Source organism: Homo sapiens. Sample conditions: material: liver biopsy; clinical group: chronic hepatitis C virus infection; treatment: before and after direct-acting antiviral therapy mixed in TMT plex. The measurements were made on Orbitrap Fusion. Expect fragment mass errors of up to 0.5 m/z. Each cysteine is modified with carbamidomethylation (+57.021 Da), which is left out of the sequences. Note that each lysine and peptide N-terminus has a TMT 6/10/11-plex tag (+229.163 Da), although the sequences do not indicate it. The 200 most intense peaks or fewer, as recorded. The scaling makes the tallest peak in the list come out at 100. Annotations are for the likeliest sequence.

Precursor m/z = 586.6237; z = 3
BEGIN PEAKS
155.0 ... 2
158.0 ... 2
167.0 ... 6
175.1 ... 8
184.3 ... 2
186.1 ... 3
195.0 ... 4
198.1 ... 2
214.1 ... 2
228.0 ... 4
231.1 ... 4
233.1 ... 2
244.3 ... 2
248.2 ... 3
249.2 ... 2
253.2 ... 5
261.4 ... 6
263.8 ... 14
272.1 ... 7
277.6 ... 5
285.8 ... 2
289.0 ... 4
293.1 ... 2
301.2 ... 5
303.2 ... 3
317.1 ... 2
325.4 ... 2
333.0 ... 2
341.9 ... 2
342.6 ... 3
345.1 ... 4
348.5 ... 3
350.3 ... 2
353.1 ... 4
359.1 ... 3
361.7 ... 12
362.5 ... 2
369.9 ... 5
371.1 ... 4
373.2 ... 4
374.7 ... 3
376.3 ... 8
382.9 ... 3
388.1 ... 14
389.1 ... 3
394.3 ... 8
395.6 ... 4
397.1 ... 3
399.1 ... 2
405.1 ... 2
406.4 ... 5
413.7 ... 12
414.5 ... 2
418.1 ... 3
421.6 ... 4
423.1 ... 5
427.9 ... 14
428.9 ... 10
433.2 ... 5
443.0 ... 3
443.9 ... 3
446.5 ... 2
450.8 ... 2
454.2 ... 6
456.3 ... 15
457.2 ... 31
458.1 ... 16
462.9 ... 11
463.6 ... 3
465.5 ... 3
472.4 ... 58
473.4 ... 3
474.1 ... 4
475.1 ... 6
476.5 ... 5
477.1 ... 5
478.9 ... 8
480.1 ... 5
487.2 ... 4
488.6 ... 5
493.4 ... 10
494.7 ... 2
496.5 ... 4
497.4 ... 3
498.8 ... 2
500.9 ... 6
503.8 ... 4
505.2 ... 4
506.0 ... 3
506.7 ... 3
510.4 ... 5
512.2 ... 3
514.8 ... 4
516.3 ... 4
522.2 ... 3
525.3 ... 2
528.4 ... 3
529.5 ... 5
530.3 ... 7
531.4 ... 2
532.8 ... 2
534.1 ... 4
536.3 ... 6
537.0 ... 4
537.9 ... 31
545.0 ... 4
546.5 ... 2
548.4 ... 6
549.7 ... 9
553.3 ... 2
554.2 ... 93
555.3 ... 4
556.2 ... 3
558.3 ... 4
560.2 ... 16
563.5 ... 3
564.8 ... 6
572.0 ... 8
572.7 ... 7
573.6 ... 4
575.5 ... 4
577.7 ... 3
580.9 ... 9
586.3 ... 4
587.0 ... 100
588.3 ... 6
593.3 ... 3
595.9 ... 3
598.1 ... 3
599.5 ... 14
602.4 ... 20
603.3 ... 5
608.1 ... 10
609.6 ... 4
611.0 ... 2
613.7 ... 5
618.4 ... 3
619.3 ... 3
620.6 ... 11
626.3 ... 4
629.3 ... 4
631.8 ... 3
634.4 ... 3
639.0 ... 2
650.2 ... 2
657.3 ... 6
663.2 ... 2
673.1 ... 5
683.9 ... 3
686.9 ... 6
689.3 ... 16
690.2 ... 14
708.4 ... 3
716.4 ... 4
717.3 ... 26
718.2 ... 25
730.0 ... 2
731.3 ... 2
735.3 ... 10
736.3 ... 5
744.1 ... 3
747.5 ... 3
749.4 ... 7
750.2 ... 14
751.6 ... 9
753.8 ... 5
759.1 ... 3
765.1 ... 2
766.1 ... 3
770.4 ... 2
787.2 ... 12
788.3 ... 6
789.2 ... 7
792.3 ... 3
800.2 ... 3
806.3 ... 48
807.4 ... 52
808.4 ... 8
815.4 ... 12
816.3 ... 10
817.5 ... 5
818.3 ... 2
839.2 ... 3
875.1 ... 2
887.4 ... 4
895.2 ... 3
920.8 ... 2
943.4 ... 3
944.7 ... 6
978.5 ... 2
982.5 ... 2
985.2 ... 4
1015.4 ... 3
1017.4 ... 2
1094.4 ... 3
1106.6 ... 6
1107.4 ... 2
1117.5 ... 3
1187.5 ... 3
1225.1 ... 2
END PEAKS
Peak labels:
175.1 y1
749.4 y6
806.3 y7
472.4 y8(2+)
1106.6 y9
317.1 b1
815.4 b5
735.3 b11(2+)
457.2 b3-H3PO4
717.3 b5-H3PO4
427.9 b6-H3PO4(2+)
456.3 b7-H3PO4(2+)
787.2 a5
388.1 y3 or b2
602.4 y5 or y10(2+)
554.2 precursor-H3PO4(3+)
1107.4 y9 iso1
Proposed peptide: SAS(ph)PYHGFTIVNR (leaning) / S(ph)ASPYHGFTIVNR (doubtful)
The site of the modification is ambiguous.